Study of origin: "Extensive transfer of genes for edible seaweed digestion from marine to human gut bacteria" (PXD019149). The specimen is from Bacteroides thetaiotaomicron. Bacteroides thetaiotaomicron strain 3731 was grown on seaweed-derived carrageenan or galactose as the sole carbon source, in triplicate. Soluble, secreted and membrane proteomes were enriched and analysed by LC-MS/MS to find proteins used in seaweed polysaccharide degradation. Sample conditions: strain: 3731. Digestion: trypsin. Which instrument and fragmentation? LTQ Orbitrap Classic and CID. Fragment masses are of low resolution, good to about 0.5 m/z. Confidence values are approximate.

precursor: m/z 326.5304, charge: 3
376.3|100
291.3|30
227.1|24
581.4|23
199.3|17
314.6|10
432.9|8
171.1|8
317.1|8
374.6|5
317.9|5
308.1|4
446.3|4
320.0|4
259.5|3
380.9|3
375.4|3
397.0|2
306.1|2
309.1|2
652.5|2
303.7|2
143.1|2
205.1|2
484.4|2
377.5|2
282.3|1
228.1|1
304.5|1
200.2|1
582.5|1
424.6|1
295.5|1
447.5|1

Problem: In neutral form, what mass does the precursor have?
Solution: 976.569 Da, found by subtracting 1.00728 from the m/z and multiplying the difference by 3.

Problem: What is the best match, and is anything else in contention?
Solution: IIVAPEHAK (prob. 0.99)

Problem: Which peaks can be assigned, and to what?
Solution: 199.3 = b4++ or a2 | 227.1 = b2 | 291.3 = y5++ | 376.3 = y7++ | 380.9 = b7++ | 432.9 = y8++ | 581.4 = y5 | 582.5 = y5 M+1 | 652.5 = y6